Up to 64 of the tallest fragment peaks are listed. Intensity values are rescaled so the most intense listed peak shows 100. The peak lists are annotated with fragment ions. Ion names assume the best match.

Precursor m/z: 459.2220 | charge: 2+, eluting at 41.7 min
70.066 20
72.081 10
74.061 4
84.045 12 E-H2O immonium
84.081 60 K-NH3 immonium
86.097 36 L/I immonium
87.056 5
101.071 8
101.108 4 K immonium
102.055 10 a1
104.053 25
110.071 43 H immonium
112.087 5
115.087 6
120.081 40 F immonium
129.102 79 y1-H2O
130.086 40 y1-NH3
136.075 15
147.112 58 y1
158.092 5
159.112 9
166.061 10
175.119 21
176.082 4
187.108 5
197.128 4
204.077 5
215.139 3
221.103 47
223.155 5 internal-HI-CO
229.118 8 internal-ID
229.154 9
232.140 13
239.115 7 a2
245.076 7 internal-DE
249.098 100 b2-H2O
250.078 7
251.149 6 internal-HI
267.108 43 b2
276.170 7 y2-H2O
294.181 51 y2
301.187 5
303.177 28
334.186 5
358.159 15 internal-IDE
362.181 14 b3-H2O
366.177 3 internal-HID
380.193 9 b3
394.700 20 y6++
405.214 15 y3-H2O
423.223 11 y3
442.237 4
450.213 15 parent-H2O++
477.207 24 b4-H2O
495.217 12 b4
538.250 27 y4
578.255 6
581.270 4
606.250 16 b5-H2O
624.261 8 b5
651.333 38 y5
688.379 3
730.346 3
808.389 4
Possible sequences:
#1 EHIDEFK: 0.99
Formula: C41H60N10O14; Bonds covered: 6 of 6; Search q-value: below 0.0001; Source protein: UTP--glucose-1-phosphate uridylyltransferase (UGP1, P32861)

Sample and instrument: Species of origin: Saccharomyces cerevisiae. Recorded for this sample: material: whole cell lysate, affinity pulldown eluate; medium: YPD; time: mid-exponential phase. The digest was prepared with trypsin. MS used: Q Exactive.